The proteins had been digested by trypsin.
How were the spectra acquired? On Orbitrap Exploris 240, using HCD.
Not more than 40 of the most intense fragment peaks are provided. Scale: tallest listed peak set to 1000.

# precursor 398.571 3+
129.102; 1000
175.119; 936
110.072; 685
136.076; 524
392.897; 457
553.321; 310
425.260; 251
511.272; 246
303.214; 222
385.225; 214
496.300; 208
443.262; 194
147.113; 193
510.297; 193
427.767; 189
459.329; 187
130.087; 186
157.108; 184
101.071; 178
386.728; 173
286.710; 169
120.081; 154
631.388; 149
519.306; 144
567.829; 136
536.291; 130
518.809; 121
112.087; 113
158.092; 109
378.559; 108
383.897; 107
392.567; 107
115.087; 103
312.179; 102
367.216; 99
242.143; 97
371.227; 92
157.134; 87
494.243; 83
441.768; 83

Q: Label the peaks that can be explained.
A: 175.12 [y1 +R], 312.18 [y2 +H], 425.26 [y3 +L], 553.32 [y4 +Q], 519.31 [y8^2+], 157.11 [b2^2+ +RR], 385.23 [b6^2+], 441.77 [b7^2+ +L], 510.30 [b8^2+ +H], 158.09 [y1-17], 536.29 [y4-17], 511.27 [b4-17], 392.57 [precursor-18^3+], 392.90 [precursor-17^3+], 101.07 [imm Q], 110.07 [imm H], 112.09 [imm R-17]

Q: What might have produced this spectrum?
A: RRNTLQLHR, 0.99

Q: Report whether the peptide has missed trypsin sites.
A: missed=2; after R1 and R2.

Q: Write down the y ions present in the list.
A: y1, y2, y3, y4 and y8.

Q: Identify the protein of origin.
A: Large ribosomal subunit protein eL15 (RPL15, P61313), residues 194 to 202.

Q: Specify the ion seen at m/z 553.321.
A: You are looking at y4 at m/z 553.321, which corresponds to the last 4 residues (QLHR), charge 1+.